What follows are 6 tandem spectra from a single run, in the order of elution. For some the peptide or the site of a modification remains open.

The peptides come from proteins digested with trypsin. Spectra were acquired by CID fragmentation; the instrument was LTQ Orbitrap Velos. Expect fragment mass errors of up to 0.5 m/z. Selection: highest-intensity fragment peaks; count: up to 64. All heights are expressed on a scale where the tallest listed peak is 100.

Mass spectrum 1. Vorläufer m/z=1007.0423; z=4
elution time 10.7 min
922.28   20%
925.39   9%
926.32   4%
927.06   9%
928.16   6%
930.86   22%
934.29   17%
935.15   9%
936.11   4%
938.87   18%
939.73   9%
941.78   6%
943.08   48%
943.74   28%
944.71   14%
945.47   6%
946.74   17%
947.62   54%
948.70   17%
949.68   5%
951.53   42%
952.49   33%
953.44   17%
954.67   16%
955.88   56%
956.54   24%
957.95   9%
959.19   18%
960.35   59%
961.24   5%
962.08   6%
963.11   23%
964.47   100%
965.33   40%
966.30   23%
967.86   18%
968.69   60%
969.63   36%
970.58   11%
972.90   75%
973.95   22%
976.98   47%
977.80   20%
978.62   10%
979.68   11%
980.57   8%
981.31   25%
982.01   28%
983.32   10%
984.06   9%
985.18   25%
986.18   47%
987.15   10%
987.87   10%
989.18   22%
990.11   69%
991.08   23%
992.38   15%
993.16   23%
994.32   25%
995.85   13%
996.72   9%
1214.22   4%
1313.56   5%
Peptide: no confident match

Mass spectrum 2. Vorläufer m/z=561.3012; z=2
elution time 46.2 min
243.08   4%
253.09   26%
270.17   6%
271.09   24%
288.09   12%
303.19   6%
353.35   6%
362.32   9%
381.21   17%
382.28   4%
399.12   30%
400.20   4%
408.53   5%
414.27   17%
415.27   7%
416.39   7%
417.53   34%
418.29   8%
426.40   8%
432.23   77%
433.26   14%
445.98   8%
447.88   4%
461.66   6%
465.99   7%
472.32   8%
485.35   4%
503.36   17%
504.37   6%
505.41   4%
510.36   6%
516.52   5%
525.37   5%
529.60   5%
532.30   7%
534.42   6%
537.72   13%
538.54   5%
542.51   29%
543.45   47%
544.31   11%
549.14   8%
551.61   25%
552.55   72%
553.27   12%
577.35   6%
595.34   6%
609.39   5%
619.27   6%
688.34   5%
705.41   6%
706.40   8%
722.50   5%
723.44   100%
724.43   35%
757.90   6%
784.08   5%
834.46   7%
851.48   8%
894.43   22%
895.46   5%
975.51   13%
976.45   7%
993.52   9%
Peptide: unknown

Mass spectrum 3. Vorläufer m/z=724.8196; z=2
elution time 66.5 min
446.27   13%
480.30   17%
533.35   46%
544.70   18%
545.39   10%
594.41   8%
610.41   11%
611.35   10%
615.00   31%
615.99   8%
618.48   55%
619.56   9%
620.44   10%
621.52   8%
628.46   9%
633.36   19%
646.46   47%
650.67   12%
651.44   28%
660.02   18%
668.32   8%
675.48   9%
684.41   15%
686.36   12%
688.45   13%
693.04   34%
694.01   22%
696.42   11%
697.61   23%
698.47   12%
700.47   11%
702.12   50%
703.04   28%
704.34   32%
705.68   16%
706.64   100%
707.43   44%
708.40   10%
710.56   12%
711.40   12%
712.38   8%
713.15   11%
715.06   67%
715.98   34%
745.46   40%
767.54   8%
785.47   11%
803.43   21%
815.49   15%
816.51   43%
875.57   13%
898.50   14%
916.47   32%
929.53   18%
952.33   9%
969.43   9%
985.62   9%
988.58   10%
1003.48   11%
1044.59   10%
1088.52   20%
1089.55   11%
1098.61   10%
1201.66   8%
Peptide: no confident match

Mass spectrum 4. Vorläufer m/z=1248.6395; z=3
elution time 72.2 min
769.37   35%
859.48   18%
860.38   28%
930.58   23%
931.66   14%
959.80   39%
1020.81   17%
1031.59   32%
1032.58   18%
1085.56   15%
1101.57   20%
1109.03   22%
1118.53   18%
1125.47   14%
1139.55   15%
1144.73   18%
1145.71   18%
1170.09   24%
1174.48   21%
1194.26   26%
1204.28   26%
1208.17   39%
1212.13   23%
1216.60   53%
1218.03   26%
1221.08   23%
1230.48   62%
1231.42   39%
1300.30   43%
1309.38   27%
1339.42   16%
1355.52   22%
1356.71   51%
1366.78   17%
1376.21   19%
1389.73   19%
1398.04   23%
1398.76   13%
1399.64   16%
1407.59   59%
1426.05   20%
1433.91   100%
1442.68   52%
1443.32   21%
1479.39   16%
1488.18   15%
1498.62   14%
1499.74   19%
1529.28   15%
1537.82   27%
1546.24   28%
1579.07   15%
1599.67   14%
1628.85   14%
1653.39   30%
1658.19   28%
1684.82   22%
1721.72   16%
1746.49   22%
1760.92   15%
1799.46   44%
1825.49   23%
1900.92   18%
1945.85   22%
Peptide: not identified

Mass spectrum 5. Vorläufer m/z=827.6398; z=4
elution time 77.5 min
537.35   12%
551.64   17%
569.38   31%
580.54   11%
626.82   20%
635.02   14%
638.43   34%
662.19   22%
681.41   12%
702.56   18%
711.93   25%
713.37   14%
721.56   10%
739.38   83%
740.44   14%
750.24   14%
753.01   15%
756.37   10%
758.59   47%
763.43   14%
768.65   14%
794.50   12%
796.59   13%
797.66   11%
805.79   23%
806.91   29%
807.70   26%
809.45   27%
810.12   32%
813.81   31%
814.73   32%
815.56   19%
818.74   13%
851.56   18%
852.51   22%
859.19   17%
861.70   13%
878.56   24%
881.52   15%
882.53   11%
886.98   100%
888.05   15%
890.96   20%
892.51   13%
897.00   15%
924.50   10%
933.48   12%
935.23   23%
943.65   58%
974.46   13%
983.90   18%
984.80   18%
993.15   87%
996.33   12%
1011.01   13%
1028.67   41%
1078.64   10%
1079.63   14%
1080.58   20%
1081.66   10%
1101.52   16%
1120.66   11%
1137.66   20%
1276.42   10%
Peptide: FLLYTNENQDNYQELVADPSTITDSNFR
Confidence: fairly confident
Mods: none
Explained intensity: 44%
Assigned peaks: 537.35 [b(4)], 569.38 [y(10)++], 638.43 [b(5) or y(5)], 711.93 [y(13)++], 739.38 [y(6)], 740.44 [y(6) iso1], 758.59 [b(12)++], 768.65 [y(14)++], 852.51 [y(7)], 881.52 [b(7)], 882.53 [b(7) iso1], 886.98 [b(14)++], 897.00 [y(16)++], 943.65 [b(15)++], 993.15 [b(16)++], 1028.67 [b(17)++], 1137.66 [y(10)]

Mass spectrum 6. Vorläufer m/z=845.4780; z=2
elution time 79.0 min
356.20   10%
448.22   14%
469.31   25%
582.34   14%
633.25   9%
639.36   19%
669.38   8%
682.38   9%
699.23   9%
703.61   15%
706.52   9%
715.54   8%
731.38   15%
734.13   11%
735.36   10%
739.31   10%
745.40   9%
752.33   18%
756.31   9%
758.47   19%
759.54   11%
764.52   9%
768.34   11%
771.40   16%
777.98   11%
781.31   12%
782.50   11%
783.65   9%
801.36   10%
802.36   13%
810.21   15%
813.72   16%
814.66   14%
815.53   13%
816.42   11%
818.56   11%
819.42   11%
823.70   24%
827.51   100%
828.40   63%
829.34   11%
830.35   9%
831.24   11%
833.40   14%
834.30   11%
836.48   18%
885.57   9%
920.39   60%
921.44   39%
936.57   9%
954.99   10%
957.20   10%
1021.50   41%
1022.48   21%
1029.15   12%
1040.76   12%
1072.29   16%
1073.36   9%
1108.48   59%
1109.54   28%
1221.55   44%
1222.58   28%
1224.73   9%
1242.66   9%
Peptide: EILIISTPFDLPGFK
Confidence: fairly confident
Mods: none
Explained intensity: 39%
Assigned peaks: 356.20 [b(3)], 448.22 [y(4)], 469.31 [b(4)], 582.34 [b(5)], 669.38 [b(6)], 752.33 [b(7)-H2O], 836.48 [p-H2O++], 920.39 [y(8)], 921.44 [y(8) iso1], 1021.50 [y(9)], 1022.48 [y(9) iso1], 1108.48 [y(10)], 1109.54 [y(10) iso1], 1221.55 [y(11)], 1222.58 [y(11) iso1], 1224.73 [b(11)-H2O], 1242.66 [b(11)]